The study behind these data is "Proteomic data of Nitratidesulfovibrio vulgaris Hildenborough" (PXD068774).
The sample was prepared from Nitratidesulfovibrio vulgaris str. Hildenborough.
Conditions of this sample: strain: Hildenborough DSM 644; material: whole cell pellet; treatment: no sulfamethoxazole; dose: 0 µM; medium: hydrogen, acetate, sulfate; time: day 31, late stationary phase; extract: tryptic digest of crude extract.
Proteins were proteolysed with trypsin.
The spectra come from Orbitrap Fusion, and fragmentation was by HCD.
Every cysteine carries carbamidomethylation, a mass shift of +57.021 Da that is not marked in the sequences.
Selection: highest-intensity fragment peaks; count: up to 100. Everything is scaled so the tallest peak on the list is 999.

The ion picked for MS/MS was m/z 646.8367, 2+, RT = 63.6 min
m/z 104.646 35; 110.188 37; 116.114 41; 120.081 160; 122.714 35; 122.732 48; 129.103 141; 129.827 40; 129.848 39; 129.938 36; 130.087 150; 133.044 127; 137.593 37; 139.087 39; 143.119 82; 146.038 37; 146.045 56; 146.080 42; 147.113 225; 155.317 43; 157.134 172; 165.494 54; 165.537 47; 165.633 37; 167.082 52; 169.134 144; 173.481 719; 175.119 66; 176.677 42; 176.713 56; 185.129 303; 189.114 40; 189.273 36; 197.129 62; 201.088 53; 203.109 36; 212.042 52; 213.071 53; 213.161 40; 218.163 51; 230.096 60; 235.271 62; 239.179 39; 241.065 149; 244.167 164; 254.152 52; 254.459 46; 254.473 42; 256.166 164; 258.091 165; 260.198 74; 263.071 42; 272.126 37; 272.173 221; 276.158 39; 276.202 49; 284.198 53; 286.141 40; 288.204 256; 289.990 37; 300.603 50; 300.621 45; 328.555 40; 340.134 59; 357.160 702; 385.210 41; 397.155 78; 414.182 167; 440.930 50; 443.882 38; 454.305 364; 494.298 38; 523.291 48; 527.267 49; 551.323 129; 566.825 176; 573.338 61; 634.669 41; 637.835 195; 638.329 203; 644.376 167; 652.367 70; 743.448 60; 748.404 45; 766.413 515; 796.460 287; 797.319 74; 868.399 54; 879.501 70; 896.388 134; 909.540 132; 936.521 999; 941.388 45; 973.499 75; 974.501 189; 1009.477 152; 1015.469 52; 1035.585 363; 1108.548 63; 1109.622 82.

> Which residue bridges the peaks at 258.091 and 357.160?
The observed gap, 99.069, agrees with the residue mass of valine (V), 99.068.

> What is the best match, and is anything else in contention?
CPVGINTGSFIK [very strong, 99%]

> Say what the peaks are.
120.081 → immonium F
129.103 → y1-H2O
130.087 → y1-NH3
133.044 → a1
147.113 → y1
169.134 → int(PV-CO)
197.129 → int(PV)
230.096 → a2
254.152 → int(PVG)
258.091 → b2
260.198 → y2
357.160 → b3
414.182 → b4
494.298 → y4
527.267 → b5
551.323 → y5
566.825 → y11++
637.835 → prec-H2O++
638.329 → prec-NH3++
652.367 → y6
748.404 → y7-H2O
766.413 → y7
868.399 → b9-H2O
879.501 → y8
936.521 → y9
1015.469 → b10-H2O
1035.585 → y10
Further peaks fit a co-eluting peptide: IAAELGDAVPLPK, charge 2, m/z 647.37; its peaks: b2 185.129, y2 244.167, b3 256.166, b4 385.210, y4 454.305, y8 796.460, y9 909.540, y11 1109.622